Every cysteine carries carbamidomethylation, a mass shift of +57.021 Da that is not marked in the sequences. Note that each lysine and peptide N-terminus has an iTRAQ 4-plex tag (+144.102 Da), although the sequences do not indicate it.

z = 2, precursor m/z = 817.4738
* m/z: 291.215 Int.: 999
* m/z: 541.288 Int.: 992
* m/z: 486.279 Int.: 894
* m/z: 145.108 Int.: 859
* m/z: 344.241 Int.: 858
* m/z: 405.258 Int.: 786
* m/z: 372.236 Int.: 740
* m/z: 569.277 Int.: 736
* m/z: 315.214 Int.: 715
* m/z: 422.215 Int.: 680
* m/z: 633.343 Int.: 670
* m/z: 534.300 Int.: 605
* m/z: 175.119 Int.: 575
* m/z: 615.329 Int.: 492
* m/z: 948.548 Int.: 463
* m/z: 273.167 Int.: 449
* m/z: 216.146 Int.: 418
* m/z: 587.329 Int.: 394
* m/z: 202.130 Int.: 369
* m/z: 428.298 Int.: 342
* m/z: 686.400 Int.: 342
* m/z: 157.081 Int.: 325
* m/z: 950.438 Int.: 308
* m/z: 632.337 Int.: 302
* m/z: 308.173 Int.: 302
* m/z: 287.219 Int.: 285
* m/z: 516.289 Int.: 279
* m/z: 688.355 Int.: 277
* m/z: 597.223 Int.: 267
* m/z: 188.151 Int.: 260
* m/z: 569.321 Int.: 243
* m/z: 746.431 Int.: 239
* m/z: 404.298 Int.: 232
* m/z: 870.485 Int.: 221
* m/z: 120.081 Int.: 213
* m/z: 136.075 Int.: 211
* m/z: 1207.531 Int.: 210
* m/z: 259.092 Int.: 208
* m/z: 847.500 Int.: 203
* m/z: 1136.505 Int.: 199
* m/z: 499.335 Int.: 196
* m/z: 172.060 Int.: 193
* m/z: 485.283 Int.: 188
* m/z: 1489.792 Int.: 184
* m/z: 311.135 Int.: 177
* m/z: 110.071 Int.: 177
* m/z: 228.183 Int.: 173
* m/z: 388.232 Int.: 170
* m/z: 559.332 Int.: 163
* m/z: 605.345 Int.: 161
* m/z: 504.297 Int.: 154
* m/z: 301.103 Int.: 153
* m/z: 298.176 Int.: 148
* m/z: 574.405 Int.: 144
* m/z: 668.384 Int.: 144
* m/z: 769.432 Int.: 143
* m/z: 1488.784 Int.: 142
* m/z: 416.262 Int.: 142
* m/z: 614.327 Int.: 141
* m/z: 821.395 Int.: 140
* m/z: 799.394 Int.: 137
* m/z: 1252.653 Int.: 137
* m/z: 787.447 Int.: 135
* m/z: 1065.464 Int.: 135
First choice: AGVNTVTTLVENK
How sure: 0.99
Calculated monoisotopic mass: 1632.9290 Da | Backbone bonds with an ion: 10 of 12 | Measured neutral mass: 1632.933 Da | Order not shown by the fragments: T8-V10
Peak identities:
145.108 whole tag
188.151 a1
216.146 b1
273.167 b2
291.215 y1
344.241 a3
372.236 b3
388.232 y2-NH3
405.258 y2
486.279 b4
516.289 y3-H2O
534.300 y3
559.332 a5
569.321 b5-H2O
587.329 b5
668.384 b6-H2O
686.400 b6
769.432 b7-H2O
787.447 b7
847.500 y6
870.485 b8-H2O
948.548 y7

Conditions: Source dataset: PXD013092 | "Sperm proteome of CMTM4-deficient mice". The sample comes from Mus musculus. Experimental condition: material: sperm; itraq mix: Cmtm4 knockout and wild type. The enzyme used for digestion was trypsin. Source instrument: Q Exactive.